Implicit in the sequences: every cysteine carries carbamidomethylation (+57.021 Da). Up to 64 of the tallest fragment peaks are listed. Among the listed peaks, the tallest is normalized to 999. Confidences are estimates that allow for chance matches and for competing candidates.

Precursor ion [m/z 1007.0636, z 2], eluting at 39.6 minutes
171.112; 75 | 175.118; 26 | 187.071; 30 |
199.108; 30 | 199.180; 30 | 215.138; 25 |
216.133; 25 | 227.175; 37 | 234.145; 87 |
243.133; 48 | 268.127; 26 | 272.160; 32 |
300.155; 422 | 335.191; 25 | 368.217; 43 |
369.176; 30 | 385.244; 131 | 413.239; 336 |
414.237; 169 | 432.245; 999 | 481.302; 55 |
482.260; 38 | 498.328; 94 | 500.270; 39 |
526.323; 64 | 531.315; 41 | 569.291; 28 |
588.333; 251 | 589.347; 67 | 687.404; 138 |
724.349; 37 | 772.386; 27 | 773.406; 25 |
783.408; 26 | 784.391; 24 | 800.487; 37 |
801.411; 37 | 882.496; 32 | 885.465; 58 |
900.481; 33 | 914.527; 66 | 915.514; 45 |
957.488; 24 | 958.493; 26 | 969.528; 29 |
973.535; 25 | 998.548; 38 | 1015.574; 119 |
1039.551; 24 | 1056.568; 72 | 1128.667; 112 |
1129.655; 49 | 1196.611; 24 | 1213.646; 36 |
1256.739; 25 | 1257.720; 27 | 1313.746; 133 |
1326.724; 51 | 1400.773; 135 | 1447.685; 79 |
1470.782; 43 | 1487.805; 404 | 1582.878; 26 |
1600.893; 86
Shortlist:
1. LGELISSGQLTNIVGVPTSK (about even, 50%)
2. LGELLSSGQLTNIVGVPTSK (about even, 50%)
Mass alone cannot separate the I and L versions.
Peak identities, assuming the first:
171.112,b2
187.071,GE internal
199.108,PT internal
199.180,LI-CO internal
215.138,LT internal
216.133,y2-H2O
227.175,LI internal
234.145,y2
243.133,EL internal
272.160,a3
300.155,b3
335.191,y3
385.244,a4
413.239,b4
414.237,y4-H2O
432.245,y4
498.328,a5
526.323,b5
531.315,y5
588.333,y6
687.404,y7
800.487,y8
885.465,b9
914.527,y9
998.548,b10
1015.574,y10
1128.667,y11
1196.611,b12-NH3
1213.646,b12
1313.746,y13
1326.724,b13
1400.773,y14
1470.782,y15-NH3
1487.805,y15
1582.878,y16-H2O
1600.893,y16

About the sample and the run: Sample: Nicotiana benthamiana. Experimental condition: material: leaf; treatment: biotin labelling; extract: streptavidin enrichment of biotinylated proteins. The sample was digested using trypsin. Fragmentation by HCD; spectra measured on Q Exactive.